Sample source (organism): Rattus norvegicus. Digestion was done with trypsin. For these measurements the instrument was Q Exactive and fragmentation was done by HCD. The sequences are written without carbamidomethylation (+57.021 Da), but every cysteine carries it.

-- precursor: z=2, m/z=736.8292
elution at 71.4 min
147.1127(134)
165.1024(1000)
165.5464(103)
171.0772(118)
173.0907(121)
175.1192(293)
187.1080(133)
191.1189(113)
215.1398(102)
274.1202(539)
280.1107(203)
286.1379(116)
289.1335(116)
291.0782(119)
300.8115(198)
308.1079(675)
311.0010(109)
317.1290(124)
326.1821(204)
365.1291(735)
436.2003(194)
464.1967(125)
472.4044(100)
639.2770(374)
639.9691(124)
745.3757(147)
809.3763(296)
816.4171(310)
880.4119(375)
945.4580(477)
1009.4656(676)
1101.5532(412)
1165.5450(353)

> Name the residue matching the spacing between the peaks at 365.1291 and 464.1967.
The residue mass of valine (V) is 99.0684, which matches the gap of 99.0676.

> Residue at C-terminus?
R = arginine.

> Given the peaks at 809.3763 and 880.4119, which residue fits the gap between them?
The gap comes to 71.0356. The residue that fits is alanine (A), residue mass 71.0371.

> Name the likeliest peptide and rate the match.
#1 FCGVEAAVSEM(ox)TR, 99%

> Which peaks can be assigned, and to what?
365.13 b3, 1009.47 y9, 308.11 b2, 945.46 y9-CH4SO, 1101.55 y11-CH4SO, 880.41 y8, 639.28 y5, 1165.55 y11, 816.42 y8-CH4SO, 809.38 y7, 175.12 y1, 280.11 a2, 436.20 a4, 187.11 internal-VS, 464.20 b4, 317.13 internal-CGV, 286.14 internal-GVE

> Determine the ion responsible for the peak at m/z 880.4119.
For m/z 880.4119, the assignment is y8: the last 8 residues (AAVSEMTR), charge 1+.